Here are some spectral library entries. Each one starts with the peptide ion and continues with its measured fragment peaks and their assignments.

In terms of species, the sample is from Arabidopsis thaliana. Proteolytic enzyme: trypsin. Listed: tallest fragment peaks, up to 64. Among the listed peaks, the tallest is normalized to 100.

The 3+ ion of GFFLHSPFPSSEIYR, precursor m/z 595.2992
157.10	7	internal SP-CO
158.05	4	?
164.52	4	?
169.29	4	?
175.12	17	y1
177.10	27	a2
185.09	8	internal SP
188.28	5	?
205.10	8	b2
219.59	5	?
225.10	7	internal HS
251.15	10	internal LH
275.13	5	?
279.15	12	?
286.69	6	?
307.15	6	?
338.18	11	y2
355.06	8	?
356.08	5	?
361.70	6	?
379.70	15	?
398.22	16	internal FLH
426.22	52	y7++
451.27	16	y3
453.24	18	?
469.21	9	?
485.25	13	internal FLHS
490.50	7	?
567.69	7	?
580.32	10	?
602.30	17	b5
651.83	8	?
667.34	56	y5
689.34	37	b6
754.38	81	y6
791.39	12	?
833.41	17	y7-H2O
851.43	100	y7
860.15	8	?
906.47	11	?
933.48	15	?
1095.55	14	y9
1297.19	8	?
How sure: very strong, 99%